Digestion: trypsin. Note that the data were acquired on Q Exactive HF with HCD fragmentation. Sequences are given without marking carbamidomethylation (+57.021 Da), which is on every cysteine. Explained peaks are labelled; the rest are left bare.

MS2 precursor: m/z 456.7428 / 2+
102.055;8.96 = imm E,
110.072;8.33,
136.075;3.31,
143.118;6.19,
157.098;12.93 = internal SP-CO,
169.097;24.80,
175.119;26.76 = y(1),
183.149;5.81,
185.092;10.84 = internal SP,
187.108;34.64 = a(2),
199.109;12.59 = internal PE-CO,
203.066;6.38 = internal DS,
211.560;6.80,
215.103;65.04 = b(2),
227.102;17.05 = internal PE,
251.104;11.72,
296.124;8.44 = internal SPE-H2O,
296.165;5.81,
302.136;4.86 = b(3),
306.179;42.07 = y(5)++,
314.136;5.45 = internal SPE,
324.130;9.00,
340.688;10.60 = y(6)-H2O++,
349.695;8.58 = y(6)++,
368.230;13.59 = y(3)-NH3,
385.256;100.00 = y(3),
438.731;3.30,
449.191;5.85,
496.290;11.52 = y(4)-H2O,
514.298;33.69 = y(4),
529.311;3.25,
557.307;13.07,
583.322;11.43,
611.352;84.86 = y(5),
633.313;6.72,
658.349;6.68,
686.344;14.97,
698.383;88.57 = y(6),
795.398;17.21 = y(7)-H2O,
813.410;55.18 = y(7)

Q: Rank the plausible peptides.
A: VDSPEPIR (confidence 99%)

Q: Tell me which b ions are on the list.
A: b2 and b3.

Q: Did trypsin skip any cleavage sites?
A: None were missed.

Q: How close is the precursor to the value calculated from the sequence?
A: Error in ppm: -0.2 (calculated m/z 456.7429).

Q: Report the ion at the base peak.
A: Identity of m/z 385.256: y(3) - the last 3 residues (PIR), charge 1+.